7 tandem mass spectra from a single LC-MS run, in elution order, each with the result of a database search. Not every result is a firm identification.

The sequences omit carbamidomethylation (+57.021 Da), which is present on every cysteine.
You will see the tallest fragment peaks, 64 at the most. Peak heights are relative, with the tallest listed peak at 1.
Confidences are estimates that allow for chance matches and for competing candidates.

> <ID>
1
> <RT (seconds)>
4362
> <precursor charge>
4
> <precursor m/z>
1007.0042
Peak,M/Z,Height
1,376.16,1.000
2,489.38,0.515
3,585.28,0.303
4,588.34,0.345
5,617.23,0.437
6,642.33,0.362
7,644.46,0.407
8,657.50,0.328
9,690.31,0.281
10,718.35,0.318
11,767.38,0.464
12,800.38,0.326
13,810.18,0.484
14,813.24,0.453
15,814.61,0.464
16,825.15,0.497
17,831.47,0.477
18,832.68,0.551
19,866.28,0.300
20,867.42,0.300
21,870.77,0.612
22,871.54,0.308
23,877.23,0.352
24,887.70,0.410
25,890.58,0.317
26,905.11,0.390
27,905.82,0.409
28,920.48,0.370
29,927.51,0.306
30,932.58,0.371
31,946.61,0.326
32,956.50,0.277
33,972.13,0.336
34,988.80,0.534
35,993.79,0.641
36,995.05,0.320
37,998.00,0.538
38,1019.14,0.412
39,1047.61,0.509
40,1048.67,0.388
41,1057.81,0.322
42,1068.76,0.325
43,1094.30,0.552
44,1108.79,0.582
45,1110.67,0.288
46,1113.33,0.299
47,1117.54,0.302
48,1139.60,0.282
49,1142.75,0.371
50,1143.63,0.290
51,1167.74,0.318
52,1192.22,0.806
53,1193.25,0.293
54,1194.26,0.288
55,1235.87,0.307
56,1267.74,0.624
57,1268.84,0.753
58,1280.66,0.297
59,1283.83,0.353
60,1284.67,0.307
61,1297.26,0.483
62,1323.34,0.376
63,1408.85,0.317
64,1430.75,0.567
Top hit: AADEVIAGKLDAEFPLVVFQTGSGTQSNMNTNEVISNR as its M+2 isotope
P(correct): 65%
Other candidates: AADEVIAGKLDAEFPLVVFQTGSGTQSNMN[Deamidated]TNEVISNR as its M+1 isotope (20%)
Marked peaks, assuming the first:
376.16: y3
489.38: y4
588.34: y5
690.31: y12++
831.47: y7
870.77: b17++
932.58: y8
993.79: b19++
1057.81: b20++
1142.75: y21++
1192.22: y22++
1297.26: y24++
1323.34: b26++
1430.75: b14

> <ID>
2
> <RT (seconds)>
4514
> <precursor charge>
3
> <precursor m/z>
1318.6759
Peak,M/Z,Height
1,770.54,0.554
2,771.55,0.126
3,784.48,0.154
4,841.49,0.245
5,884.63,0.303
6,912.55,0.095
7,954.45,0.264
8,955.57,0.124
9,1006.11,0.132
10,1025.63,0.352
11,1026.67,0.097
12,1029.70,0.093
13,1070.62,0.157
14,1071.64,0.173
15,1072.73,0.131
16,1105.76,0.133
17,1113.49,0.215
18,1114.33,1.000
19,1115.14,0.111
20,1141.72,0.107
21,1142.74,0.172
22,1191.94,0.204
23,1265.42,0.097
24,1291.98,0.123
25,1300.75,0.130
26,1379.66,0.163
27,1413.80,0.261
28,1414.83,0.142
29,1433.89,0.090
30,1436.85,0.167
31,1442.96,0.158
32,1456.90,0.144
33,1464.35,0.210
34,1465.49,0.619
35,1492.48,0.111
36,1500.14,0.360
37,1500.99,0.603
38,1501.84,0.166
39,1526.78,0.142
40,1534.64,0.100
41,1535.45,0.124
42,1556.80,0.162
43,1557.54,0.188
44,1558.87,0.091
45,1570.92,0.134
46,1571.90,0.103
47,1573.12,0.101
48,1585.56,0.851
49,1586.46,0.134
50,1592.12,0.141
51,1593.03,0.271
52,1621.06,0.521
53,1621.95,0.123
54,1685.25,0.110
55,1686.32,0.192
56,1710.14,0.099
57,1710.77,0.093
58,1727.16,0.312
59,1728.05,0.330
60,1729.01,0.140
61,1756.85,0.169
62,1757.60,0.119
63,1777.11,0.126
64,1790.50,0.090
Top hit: LAEQAAEAGIAGIDLFGVPTEKDEIGSQ[Deamidated]AWNPEGILNK as its M+1 isotope
P(correct): 65%
Other candidates: LAEQAAEAGIAGIDLFGVPTEKDEIGSQAWN[Deamidated]PEGILNK as its M+1 isotope (20%)
Marked peaks, assuming the first:
770.54: y7
771.55: y7 iso1
784.48: b8
841.49: b9
884.63: y8
912.55: b19++
1025.63: b11
1026.67: b11 iso1
1070.62: y9
1114.33: y20++
1141.72: y10
1379.66: y25++
1414.83: y13
1500.14: y28++
1535.45: b30++
1556.80: y29++
1570.92: b16
1571.90: b16 iso1
1585.56: y30++
1621.06: y31++
1727.16: b18
1728.05: b18 iso1
1790.50: b35++

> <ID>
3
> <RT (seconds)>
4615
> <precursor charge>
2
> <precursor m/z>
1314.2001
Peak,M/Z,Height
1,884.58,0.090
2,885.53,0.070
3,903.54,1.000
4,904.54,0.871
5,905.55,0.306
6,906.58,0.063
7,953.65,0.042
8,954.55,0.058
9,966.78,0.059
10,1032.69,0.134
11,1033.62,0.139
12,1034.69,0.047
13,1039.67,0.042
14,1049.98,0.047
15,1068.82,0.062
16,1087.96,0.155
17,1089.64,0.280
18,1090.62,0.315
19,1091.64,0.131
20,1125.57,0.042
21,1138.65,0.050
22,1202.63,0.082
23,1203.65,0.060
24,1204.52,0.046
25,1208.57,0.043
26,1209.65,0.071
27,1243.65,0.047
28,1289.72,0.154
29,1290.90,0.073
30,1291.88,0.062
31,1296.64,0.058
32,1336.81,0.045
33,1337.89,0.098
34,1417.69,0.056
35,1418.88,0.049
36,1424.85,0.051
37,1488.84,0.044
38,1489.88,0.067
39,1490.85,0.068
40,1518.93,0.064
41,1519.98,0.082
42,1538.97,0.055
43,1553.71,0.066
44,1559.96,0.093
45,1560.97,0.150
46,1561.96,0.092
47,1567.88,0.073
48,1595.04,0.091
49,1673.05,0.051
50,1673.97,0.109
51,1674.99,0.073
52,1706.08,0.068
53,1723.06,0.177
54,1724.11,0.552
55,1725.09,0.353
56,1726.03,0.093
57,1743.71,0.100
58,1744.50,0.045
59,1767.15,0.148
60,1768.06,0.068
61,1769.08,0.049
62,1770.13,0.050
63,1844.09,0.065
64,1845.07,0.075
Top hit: LVDVGEAVGIIAAQ[Deamidated]SIGEPGTQLTMR as its M+1 isotope
P(correct): 60%
Other candidates: LVDVGEAVGIIAAQSIGEPGTQLTMR as its M+2 isotope (25%)
Marked peaks, assuming the first:
903.54: y8
953.65: b10
1032.69: y9
1089.64: y10
1202.63: y11
1203.65: y11 iso1
1289.72: y12
1290.90: y12 iso1
1337.89: b14
1424.85: b15
1489.88: y14
1490.85: y14 iso1
1519.98: b16-H2O
1560.97: y15
1561.96: y15 iso1
1595.04: b17
1673.97: y16
1674.99: y16 iso1
1706.08: b18-H2O
1724.11: b18
1725.09: b18 iso1
1844.09: y18
1845.07: y18 iso1

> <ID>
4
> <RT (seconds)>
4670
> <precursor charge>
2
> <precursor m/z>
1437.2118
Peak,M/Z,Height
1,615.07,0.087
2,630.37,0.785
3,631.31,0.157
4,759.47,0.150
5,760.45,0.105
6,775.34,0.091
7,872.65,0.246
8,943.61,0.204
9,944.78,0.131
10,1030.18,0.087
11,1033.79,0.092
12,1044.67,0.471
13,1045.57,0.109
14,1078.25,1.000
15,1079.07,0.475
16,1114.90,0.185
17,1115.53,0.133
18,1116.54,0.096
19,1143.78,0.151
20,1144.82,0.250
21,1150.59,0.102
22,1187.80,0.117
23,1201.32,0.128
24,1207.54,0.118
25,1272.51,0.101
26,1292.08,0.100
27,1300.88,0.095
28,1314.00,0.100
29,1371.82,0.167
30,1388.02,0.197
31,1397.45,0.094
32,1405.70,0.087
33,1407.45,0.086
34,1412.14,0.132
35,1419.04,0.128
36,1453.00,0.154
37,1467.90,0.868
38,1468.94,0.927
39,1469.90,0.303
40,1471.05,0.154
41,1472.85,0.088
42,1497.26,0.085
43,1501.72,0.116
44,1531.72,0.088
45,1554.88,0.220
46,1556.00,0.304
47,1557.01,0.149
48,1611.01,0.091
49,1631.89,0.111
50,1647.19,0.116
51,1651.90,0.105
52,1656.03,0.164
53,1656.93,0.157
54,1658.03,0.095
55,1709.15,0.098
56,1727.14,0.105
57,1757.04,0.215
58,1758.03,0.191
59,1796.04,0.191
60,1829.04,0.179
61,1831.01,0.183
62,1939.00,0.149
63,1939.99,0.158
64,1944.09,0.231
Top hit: VVN[Deamidated]EDGSIDWTTSPGGLVTALEPVMQR as its M+1 isotope
P(correct): 90%
Marked peaks:
630.37: y5
631.31: y5 iso1
759.47: y6
872.65: y7
943.61: y8
944.78: y8 iso1
1044.67: y9
1045.57: y9 iso1
1143.78: y10
1314.00: y12
1405.70: b13
1467.90: y14
1468.94: y14 iso1
1554.88: y15
1656.03: y16
1656.93: y16 iso1
1757.04: y17
1758.03: y17 iso1
1829.04: b18

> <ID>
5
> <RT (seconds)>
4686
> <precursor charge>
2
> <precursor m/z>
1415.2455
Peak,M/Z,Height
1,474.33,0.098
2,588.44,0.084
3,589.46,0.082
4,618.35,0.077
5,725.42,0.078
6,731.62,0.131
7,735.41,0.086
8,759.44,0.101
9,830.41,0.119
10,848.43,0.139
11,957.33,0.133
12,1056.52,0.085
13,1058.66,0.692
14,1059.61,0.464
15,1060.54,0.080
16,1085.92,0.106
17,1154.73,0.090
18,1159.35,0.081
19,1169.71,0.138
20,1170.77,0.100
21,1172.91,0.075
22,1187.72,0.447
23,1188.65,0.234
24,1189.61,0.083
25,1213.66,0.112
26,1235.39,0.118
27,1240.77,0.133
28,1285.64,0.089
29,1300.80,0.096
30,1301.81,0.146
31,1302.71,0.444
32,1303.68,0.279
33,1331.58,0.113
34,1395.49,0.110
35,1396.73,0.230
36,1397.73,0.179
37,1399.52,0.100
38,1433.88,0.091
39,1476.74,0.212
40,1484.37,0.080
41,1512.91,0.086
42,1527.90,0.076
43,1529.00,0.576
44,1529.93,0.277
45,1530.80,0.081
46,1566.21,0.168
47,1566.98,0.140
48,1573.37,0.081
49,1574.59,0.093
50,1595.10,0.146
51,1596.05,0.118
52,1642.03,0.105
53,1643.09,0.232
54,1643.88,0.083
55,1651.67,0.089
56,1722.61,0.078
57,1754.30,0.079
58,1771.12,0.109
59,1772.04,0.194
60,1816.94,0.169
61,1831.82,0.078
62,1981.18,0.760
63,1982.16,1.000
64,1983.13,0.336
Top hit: FAMALVSQPELIILDEPTTGLDVEAR as its M+1 isotope
P(correct): 50%
Other candidates: FAMALVSQ[Deamidated]PELIILDEPTTGLDVEAR (40%)
Marked peaks, assuming the first:
474.33: y4
759.44: y7
848.43: b8
1056.52: b10-H2O
1058.66: y10
1059.61: y10 iso1
1169.71: b11-H2O or y11-H2O
1187.72: y11 or b11
1285.64: y12-NH3
1300.80: b12
1302.71: y12
1303.68: y12 iso1
1529.00: y14
1529.93: y14 iso1
1642.03: b15 or y15
1771.12: b16
1981.18: y18
1982.16: y18 iso1

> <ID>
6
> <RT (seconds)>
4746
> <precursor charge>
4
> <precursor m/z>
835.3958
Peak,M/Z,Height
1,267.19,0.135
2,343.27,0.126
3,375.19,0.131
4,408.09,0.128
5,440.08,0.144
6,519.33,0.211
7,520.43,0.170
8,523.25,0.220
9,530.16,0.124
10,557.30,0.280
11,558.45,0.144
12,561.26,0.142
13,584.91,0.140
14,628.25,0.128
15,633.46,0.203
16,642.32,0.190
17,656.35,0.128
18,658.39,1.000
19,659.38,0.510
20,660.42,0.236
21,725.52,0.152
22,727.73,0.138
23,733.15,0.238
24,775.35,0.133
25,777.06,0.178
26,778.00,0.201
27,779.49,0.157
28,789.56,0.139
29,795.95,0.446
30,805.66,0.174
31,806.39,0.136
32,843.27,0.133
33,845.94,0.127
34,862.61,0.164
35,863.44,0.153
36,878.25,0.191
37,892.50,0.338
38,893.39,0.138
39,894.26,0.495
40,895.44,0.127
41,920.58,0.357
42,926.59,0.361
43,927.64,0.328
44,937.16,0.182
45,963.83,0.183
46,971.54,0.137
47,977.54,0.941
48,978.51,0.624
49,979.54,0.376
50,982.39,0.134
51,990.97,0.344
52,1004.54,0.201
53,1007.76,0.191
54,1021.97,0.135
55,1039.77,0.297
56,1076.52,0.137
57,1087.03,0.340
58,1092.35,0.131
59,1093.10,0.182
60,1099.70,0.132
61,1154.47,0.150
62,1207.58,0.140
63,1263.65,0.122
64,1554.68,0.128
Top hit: AEAADVANAILDGADGVMTSAETSVGDFPGETVR as its M+2 isotope
P(correct): 85%
Other candidates: AEAADVAN[Deamidated]AILDGADGVMTSAETSVGDFPGETVR as its M+1 isotope (5%)
Marked peaks, assuming the first:
343.27: b4
375.19: y3
557.30: b6
561.26: y5
628.25: b7
658.39: y6
659.38: y6 iso1
733.15: y14++
843.27: b18++
892.50: y17++
920.58: y8
926.59: b10
937.16: b20++
977.54: y9
978.51: y9 iso1
1039.77: b11
1076.52: y10
1092.35: y22++

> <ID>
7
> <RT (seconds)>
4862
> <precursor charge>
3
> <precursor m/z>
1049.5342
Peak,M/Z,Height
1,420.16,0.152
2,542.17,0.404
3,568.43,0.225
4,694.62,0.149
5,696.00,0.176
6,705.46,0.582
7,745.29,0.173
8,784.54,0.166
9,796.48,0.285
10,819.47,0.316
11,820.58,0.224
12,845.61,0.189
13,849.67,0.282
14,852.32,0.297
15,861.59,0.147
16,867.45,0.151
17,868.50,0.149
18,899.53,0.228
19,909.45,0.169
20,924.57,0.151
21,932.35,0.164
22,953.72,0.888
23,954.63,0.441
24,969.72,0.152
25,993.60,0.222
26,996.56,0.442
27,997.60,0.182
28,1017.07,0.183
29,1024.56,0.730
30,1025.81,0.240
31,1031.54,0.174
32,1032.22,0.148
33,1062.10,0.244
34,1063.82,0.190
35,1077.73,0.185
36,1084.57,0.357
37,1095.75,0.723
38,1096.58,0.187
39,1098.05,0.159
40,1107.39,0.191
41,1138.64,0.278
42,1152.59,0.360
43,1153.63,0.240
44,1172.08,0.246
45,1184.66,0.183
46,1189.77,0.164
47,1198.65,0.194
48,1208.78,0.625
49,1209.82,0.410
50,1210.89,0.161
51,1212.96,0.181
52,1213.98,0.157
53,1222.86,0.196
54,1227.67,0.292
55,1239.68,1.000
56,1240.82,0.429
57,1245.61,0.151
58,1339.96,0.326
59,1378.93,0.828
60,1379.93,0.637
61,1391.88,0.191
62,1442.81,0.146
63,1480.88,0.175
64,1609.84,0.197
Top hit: VSPAGIEAAAEVLGITEAQVSGAATFYTMYK as its M+1 isotope
P(correct): 85%
Marked peaks:
542.17: y4
705.46: y5
796.48: b9
867.45: b10
953.72: y7
954.63: y7 iso1
969.72: y18++
996.56: b11
1017.07: y19-H2O++ or b22-H2O++
1024.56: y8
1077.73: b12-H2O or y9-H2O
1095.75: b12 or y9
1152.59: y10
1153.63: y10 iso1
1208.78: b13
1209.82: b13 iso1
1239.68: y11
1240.82: y11 iso1
1378.93: b15
1379.93: b15 iso1

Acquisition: Organism: Cutibacterium granulosum DSM 20700. The proteins had been digested by trypsin. Run on Orbitrap Fusion Lumos, fragmented with CID. Expect fragment mass errors of up to 0.5 m/z.